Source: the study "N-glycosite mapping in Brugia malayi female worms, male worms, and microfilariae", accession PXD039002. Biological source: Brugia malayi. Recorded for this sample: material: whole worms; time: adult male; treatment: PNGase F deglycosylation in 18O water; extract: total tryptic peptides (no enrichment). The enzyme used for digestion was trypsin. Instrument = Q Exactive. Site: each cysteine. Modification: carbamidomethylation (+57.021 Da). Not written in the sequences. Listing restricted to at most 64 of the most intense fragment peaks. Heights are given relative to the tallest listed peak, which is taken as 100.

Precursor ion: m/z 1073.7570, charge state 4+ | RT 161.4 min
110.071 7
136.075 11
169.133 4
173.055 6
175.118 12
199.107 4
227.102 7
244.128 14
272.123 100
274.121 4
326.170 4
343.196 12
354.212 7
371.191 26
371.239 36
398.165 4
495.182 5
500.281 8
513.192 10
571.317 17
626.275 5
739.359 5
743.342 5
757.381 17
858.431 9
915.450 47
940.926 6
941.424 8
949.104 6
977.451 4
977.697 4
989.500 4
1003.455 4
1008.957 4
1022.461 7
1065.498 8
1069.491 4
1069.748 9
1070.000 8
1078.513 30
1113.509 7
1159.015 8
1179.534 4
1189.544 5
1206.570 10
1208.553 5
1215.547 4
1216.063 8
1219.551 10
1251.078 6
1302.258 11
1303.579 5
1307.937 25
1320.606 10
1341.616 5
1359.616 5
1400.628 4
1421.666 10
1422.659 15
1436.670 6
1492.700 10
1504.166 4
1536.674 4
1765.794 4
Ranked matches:
#1 GDVVPEGNDLIIHSADHSHAGEYICIATNQYGTGEAEPVR [90%]
Molecular formula: C183H279N53O65S; Precursor error: +2.6 ppm; Share of listed intensity explained: 71%; Bond coverage: 15 of 39; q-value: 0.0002
Peak labels: 272.123 (b3), 915.450 (y9), 371.239 (y3), 1078.513 (y10), 371.191 (b4), 571.317 (y5), 757.381 (y7), 1422.659 (y13 isotope), 244.128 (a3), 175.118 (y1), 343.196 (a4), 136.075 (imm. Y), 513.192 (internal-PEGND), 1320.606 (y12), 1421.666 (y13), 1206.570 (y11), 1492.700 (y14), 1069.748 (precursor-NH3^4 isotope), 858.431 (y8), 500.281 (y4), 1070.000 (precursor-NH3^4 2nd isotope), 354.212 (y3-NH3), 110.071 (imm. H), 227.102 (internal-PE), 173.055 (b2), 1189.544 (y11-NH3), 626.275 (internal-PEGNDL), 1303.579 (y12-NH3), 199.107 (internal-PE-CO), 274.121 (internal-IC), 1069.491 (precursor-NH3^4), 326.170 (internal-VPE), 398.165 (internal-PEGN)